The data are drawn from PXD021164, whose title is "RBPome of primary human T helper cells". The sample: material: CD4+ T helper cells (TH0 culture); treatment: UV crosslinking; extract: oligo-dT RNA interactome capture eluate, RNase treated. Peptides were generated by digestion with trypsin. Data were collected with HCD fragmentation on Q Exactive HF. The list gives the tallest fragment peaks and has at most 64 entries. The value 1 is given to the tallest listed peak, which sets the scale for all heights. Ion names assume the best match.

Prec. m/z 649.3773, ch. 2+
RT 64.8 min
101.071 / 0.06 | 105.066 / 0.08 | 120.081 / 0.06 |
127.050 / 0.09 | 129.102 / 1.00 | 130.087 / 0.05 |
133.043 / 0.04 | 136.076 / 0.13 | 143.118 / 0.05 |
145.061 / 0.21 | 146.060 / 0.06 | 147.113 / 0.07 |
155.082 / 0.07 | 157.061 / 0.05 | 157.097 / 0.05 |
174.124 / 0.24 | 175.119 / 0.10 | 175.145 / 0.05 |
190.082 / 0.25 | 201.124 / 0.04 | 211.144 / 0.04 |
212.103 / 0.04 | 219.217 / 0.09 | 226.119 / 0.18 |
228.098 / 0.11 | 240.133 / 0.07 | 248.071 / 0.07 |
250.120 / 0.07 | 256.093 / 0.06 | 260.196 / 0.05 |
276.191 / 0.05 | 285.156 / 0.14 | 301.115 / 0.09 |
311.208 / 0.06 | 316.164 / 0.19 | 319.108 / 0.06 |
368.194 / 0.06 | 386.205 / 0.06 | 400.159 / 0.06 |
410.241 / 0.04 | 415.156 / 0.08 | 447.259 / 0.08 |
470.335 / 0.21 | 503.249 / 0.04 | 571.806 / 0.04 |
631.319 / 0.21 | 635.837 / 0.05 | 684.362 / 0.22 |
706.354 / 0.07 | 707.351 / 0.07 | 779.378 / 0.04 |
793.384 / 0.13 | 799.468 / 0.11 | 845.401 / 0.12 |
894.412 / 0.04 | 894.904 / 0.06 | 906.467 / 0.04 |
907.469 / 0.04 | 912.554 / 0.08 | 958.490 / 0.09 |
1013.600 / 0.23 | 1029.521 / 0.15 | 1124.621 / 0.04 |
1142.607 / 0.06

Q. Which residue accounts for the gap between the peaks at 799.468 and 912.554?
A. Subtraction gives 113.086, which matches the residue mass of leucine or isoleucine (L/I) (113.084).

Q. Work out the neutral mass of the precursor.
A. 1296.740 Da, calculated as (m/z − 1.00728) × 2.

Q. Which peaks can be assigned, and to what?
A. 129.102 [a1] | 1013.600 [y9] | 470.335 [y4] | 285.156 [b2] | 799.468 [y7] | 912.554 [y8] | 147.113 [y1] | 101.071 [Imm-Q] | 386.205 [b3] | 368.194 [b3-H2O] | 157.097 [b1] | 130.087 [y1-NH3] | 260.196 [y2] | 907.469 [b8-H2O] | 1124.621 [y10-NH3]

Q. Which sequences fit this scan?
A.
- [Carbamidomethyl]-VQTLSNQPLLK [probable]

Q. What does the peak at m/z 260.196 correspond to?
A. The ion observed at m/z 260.196 is y2. It represents the last 2 residues (LK), charge 1+.